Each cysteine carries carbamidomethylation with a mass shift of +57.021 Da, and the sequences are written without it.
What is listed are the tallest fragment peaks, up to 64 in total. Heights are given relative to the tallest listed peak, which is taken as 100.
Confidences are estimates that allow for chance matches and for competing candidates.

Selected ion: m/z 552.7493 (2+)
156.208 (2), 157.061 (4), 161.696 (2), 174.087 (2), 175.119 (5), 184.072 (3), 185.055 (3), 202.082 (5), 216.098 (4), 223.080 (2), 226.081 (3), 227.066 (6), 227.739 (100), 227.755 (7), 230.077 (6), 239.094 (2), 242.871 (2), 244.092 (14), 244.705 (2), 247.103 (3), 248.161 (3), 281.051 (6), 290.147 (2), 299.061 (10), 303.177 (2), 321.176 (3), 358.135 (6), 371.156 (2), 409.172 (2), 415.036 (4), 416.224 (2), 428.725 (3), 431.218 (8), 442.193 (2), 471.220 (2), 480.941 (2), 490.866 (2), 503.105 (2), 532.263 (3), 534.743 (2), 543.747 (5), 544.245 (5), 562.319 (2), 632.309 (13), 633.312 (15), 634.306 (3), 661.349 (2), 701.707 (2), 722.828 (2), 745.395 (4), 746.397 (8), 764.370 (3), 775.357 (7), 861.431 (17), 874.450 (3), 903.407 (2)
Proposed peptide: NSQEDLQDR
Certainty: fairly high, 90%
Modifications: none
Elemental formula: C42H69N15O20
Intensity explained: 11%
Backbone bonds with an ion: 4 of 8
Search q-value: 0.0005
Precursor neutral mass: 1103.484 Da
Order not fixed by the main ion series: N1-S2, E4-Q7
Peak identities: 174.087 a2; 175.119 y1; 184.072 b2-H2O; 185.055 b2-NH3; 202.082 b2; 290.147 y2; 543.747 p-H2O^2; 544.245 p-H2O^2 isotope; 775.357 y6; 903.407 y7

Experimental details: Protein digestion was performed with trypsin. Spectra were acquired by HCD fragmentation.